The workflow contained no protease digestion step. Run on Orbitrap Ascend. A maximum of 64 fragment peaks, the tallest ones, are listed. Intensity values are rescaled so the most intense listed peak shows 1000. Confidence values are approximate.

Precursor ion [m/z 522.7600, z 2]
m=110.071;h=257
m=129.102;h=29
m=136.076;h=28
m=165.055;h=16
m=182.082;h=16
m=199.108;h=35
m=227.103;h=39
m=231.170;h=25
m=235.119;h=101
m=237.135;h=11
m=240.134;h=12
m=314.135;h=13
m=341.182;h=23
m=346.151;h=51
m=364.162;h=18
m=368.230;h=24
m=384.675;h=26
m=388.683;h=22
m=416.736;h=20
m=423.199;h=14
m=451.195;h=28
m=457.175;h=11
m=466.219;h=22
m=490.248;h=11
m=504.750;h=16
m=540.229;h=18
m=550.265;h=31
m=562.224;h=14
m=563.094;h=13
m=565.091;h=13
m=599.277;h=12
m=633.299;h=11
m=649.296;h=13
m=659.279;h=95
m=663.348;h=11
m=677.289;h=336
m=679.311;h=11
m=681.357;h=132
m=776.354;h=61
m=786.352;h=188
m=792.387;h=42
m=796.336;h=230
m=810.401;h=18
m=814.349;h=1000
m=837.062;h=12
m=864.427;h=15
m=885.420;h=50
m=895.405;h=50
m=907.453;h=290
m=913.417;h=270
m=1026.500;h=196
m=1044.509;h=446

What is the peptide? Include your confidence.
HPEPTDHVL (confident, 99%)

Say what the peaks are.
{"110.071": "imm H", "199.108": "internal-PT", "227.103": "internal-PE", "231.170": "y2", "235.119": "b2", "237.135": "internal-HV", "314.135": "internal-PTD", "341.182": "y6^2+", "346.151": "b3-18", "364.162": "b3", "368.230": "y3", "451.195": "internal-PTDH", "540.229": "internal-PEPTD", "550.265": "internal-PTDHV", "649.296": "a6", "659.279": "b6-18", "663.348": "y6-18", "677.289": "b6", "681.357": "y6", "786.352": "a7", "792.387": "y7-18", "796.336": "b7-18", "810.401": "y7", "814.349": "b7", "885.420": "a8", "895.405": "b8-18", "907.453": "y8", "913.417": "b8", "1044.509": "p"}

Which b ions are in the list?
b2, b3, b6, b7 and b8.

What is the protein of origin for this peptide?
Telomerase protein component 1 (TEP1, Q99973), residues 233 to 241.